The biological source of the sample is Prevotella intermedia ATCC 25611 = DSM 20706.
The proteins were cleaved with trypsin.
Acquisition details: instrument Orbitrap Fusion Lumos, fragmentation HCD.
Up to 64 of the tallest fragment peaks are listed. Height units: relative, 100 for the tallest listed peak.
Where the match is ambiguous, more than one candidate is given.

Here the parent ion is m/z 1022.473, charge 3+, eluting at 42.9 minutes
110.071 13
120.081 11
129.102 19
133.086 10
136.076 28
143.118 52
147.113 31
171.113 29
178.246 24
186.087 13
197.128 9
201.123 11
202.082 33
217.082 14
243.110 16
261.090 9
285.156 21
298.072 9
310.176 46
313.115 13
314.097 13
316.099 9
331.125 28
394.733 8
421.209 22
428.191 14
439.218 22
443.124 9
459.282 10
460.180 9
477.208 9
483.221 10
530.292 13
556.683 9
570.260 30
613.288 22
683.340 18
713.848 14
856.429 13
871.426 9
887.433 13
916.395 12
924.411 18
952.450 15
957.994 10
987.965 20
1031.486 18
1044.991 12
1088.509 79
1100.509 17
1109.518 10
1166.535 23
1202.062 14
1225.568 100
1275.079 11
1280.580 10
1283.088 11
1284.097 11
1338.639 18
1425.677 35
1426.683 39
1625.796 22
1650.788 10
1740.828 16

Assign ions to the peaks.
y1 +K	147.113
y2 +Y	310.176
y3 +E	439.218
y4 +M	570.260
y5 +I	683.340
y7 +GF	887.433
y9 +GS	1031.486
y10 +G	1088.509
y11 +H	1225.568
y11++	613.288
y12 +I	1338.639
y13 +S	1425.677
y15 +SI	1625.796
y16 +D	1740.828
y17++ +Y	952.450
y18++ +A	987.965
y19++ +N	1044.991
y23++	1283.088
b2 +GI	171.113
b3 +N	285.156
y1-H2O	129.102
y3-H2O	421.209
y20-NH3++	1100.509
b5-H2O	483.221
a2	143.118
int AN	186.087
int SI	201.123
int NS	202.082
int SE	217.082
int NQ	243.110
int ME	261.090
int NSE-H2O	313.115
int NSE	331.125
int ANQN	428.191
int YANQ	477.208
H immonium	110.071
F immonium	120.081
Y immonium	136.076
y13 isotope	1426.683

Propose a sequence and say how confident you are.
GINSEYANQNAYDSISIHGGSGFIMEYK
How sure: 99%

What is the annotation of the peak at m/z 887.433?
m/z 887.433 is due to y7, that is, the last 7 residues (GFIMEYK), charge 1+.

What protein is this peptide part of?
Acyl-CoA dehydrogenase (CUC04_00660, A0A2G9IE82), residues 395 to 422; it is shared, with other genes numbering 12.

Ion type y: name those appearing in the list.
y1, y2, y3, y4, y5, y7, y9, y10, y11, y12, y13, y15, y16, y17, y18, y19 and y23.

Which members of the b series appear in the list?
b2 and b3.